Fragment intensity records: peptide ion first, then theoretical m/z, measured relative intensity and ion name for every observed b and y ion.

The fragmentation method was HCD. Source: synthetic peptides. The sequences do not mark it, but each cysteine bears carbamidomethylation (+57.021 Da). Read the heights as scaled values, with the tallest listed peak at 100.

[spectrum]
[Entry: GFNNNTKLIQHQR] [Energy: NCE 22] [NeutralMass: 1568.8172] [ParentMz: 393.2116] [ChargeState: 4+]
175.12,2 [y1+]
205.10,10 [b2+]
220.62,1 [y3++]
303.18,3 [y2+]
341.19,2 [y5++]
379.89,1 [y9+++]
397.74,8 [y6++]
417.90,15 [y10+++]
440.24,8 [y3+]
445.23,5 [b8++]
455.92,100 [y11+++]
461.78,3 [y7++]
504.94,2 [y12+++]
512.31,8 [y8++]
568.30,7 [y4+]
569.33,16 [y9++]
626.35,9 [y10++]
681.38,2 [y5+]
794.46,1 [y6+]

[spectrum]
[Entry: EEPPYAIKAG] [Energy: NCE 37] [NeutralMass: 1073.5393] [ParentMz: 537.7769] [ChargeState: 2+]
147.08,25 [y2+]
230.15,2 [y5++]
259.09,23 [b2+]
275.17,34 [y3+]
360.21,68 [y7++]
388.26,14 [y4+]
408.73,100 [y8++]
459.29,24 [y5+]
622.36,22 [y6+]
719.41,47 [y7+]
800.38,6 [b7+]

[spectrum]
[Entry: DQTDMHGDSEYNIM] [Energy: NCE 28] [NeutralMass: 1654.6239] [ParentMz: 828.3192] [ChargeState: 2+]
150.06,15 [y1+]
244.09,36 [b2+]
263.14,46 [y2+]
345.14,7 [b3+]
377.19,7 [y3+]
460.17,4 [b4+]
533.22,3 [y9++]
558.70,11 [b10++]
591.21,4 [b5+]
640.23,24 [b11++]
697.25,54 [b12++]
728.27,14 [b6+]
753.79,53 [b13++]
785.29,5 [b7+]
900.32,16 [b8+]
987.35,12 [b9+]
1116.39,70 [b10+]
1279.45,53 [b11+]
1393.50,100 [b12+]
1506.58,5 [b13+]

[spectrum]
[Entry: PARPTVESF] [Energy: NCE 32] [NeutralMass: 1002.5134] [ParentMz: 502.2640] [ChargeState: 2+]
166.09,93 [y1+]
169.10,3 [b2+]
253.12,58 [y2+]
262.15,6 [b5++]
311.69,12 [b6++]
325.20,18 [b3+]
376.21,25 [b7++]
419.72,11 [b8++]
523.30,21 [b5+]
622.37,48 [b6+]
751.41,100 [b7+]
835.43,4 [y7+]
838.44,35 [b8+]
906.47,8 [y8+]

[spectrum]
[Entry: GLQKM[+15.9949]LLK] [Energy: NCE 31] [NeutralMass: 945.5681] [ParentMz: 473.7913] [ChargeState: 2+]
147.11,100 [y1+]
171.11,33 [b2+]
260.20,30 [y2+]
287.65,3 [b5++]
299.17,13 [b3+]
344.20,5 [b6++]
373.28,9 [y3+]
388.74,17 [y6++]
427.27,6 [b4+]
445.28,11 [y7++]
520.32,17 [y4+]
574.30,8 [b5+]
648.41,38 [y5+]
687.39,30 [b6+]
776.47,38 [y6+]
800.47,14 [b7+]

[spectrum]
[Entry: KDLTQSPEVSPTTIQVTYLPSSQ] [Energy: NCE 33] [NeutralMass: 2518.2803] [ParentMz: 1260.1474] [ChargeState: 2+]
147.08,5 [y1+]
234.11,20 [y2+]
321.14,7 [y3+]
357.21,1 [b3+]
418.19,100 [y4+]
458.26,1 [b4+]
531.28,20 [y5+]
586.32,4 [b5+]
673.35,8 [b6+]
692.85,2 [b13++]
694.34,1 [y6+]
749.39,2 [b14++]
795.39,2 [y7+]
813.42,5 [b15++]
862.96,3 [b16++]
899.45,3 [b8+]
913.48,3 [b17++]
998.52,12 [b9+]
1085.55,9 [b10+]
1135.60,1 [y10+]
1384.70,1 [b13+]
1497.78,2 [b14+]

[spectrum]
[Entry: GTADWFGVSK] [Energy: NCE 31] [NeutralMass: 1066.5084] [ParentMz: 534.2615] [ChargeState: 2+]
147.11,10 [y1+]
159.08,54 [b2+]
230.11,2 [b3+]
234.14,54 [y2+]
333.21,10 [y3+]
345.14,10 [b4+]
362.19,7 [y6++]
390.23,57 [y4+]
419.71,1 [y7++]
505.75,1 [y9++]
531.22,4 [b5+]
537.30,80 [y5+]
723.38,75 [y6+]
838.41,88 [y7+]
909.45,100 [y8+]

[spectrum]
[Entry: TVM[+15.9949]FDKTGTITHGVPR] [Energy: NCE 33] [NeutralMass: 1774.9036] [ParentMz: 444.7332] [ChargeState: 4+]
175.12,12 [y1+]
201.12,27 [b2+]
272.17,25 [y2+]
283.16,61 [y5++]
333.69,31 [y6++]
348.16,5 [b3+]
371.24,8 [y3+]
389.56,4 [y11+++]
390.23,8 [y7++]
427.90,6 [y12+++]
428.26,100 [y4+]
440.75,7 [y8++]
469.26,22 [y9++]
476.92,12 [y13+++]
519.79,29 [y10++]
525.94,35 [y14+++]
558.96,6 [y15+++]
565.32,57 [y5+]
583.84,19 [y11++]
641.35,15 [y12++]
666.37,40 [y6+]
714.88,8 [y13++]
779.45,6 [y7+]
880.50,3 [y8+]
937.52,10 [y9+]
1038.57,9 [y10+]

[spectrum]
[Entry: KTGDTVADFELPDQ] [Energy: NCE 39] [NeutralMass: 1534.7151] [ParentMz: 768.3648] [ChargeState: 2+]
147.08,70 [y1+]
230.15,2 [b2+]
262.10,77 [y2+]
287.17,1 [b3+]
359.16,100 [y3+]
402.20,12 [b4+]
472.24,8 [y4+]
503.25,5 [b5+]
602.31,10 [b6+]
673.35,7 [b7+]
788.38,16 [b8+]
935.45,7 [b9+]
1064.49,9 [b10+]
1177.57,3 [b11+]